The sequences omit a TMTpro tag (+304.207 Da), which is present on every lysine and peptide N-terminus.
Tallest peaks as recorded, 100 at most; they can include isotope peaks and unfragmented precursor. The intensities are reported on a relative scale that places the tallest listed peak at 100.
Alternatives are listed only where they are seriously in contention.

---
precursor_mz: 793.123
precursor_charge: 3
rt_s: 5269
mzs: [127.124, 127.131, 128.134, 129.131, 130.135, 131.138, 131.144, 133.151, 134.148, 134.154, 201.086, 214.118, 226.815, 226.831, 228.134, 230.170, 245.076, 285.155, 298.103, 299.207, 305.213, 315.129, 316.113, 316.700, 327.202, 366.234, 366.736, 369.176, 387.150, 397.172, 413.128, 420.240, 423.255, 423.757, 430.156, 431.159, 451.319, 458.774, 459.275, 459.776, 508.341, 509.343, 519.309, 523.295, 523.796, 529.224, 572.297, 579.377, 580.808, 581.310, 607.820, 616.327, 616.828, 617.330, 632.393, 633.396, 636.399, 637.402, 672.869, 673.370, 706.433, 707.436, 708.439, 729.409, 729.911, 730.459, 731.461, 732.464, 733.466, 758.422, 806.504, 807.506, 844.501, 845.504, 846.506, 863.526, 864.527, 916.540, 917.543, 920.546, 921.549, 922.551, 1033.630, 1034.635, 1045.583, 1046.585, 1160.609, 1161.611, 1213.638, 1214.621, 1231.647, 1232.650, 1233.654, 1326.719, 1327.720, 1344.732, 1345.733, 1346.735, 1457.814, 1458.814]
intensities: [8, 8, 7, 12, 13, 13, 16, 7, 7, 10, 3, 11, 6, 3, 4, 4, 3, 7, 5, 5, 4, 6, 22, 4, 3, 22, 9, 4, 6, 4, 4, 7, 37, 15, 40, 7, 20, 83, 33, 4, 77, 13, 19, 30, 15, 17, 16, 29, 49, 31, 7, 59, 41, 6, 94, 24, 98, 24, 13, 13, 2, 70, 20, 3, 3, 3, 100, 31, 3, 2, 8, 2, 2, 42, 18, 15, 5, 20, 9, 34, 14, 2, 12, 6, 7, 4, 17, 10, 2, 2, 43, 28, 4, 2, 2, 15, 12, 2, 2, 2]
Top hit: DVIVNAEDAIIGGVAGAGK (prob. 0.99)
Theoretical neutral mass: 2376.3510 Da
Share of listed intensity explained: 69%
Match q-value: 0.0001
Protein's organism: Bdellovibrio bacteriovorus
Precursor neutral mass: 2376.347 Da
Peak annotations:
127.124 → reporter
127.131 → reporter
128.134 → reporter
129.131 → reporter
130.135 → reporter
131.138 → reporter
131.144 → reporter
133.151 → reporter
134.148 → reporter
134.154 → reporter
201.086 → internal AE
214.118 → internal VN
228.134 → internal IGG
245.076 → internal ED
285.155 → internal VNA
298.103 → internal AED-H2O
305.213 → intact tag
315.129 → internal NAE
316.113 → internal AED
327.202 → internal IVN
387.150 → internal AEDA
420.240 → b1
430.156 → internal NAED
431.159 → internal NAED M+1
451.319 → y1
508.341 → y2
509.343 → y2 M+1
519.309 → b2
579.377 → y3
632.393 → b3
633.396 → b3 M+1
636.399 → y4
637.402 → y4 M+1
707.436 → y5
708.439 → y5 M+1
731.461 → b4
732.464 → b4 M+1
733.466 → b4 M+2
758.422 → y14-NH3^2+
806.504 → y6
807.506 → y6 M+1
845.504 → b5
846.506 → b5 M+1
863.526 → y7
864.527 → y7 M+1
916.540 → b6
917.543 → b6 M+1
920.546 → y8
921.549 → y8 M+1
922.551 → y8 M+2
1033.630 → y9
1034.635 → y9 M+1
1045.583 → b7
1046.585 → b7 M+1
1160.609 → b8
1161.611 → b8 M+1
1213.638 → b9-H2O
1214.621 → b9-NH3
1231.647 → b9
1232.650 → b9 M+1
1233.654 → b9 M+2
1326.719 → b10-H2O
1327.720 → b10-H2O M+1
1344.732 → b10
1345.733 → b10 M+1
1346.735 → b10 M+2
1457.814 → b11
1458.814 → b11 M+1

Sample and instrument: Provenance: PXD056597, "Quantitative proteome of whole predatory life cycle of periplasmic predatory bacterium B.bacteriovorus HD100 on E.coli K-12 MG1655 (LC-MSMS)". Material from Bdellovibrio bacteriovorus HD100 was analysed. Conditions of this sample: strain: HD100 and K-12 MG1655; material: cell pellet; genotype: wild type; medium: Ca/HEPES buffer. Protein digestion was performed with trypsin. Measured on Orbitrap Fusion Lumos.